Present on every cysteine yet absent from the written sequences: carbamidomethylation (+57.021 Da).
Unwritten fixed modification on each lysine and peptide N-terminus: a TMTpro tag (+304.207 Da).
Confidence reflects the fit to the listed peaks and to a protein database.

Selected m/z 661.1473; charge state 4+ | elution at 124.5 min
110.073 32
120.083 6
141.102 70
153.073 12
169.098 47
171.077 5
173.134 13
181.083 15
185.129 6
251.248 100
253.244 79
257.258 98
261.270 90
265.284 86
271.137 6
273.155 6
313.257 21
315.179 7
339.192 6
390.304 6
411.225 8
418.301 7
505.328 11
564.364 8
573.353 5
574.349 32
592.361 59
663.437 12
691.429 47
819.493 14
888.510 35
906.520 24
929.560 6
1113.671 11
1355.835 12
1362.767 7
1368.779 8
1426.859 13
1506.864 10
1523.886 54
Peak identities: 110.073 -> imm H; 390.304 -> a1; 411.225 -> int. PALE; 418.301 -> b1; 505.328 -> b2; 564.364 -> a3; 574.349 -> b3-H2O; 592.361 -> b3; 663.437 -> a4; 691.429 -> b4; 819.493 -> b5; 888.510 -> b6-H2O; 906.520 -> b6; 929.560 -> y5; 1113.671 -> y7; 1355.835 -> y9; 1426.859 -> y10; 1506.864 -> y11-NH3; 1523.886 -> y11
Top candidate: ISSVQSIVPALEIANAHRK (firm)
Chemical formula: C105[13C]14H203N29[15N]4O33
Calculated mass: 2640.5572 Da
Mass error: +1.1 ppm
Residues whose order the peaks leave open: I7-V8, L11-E12, I13-A14, N15-K19

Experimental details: The biological source of the sample is Cricetulus griseus. Sample details: run type: fraction series; strain: CHO-K1 GS; material: cells; extract: tryptic peptides, high pH reversed-phase fraction; fraction: fraction 4. The digestion used trypsin. Acquisition was done on timsTOF Pro.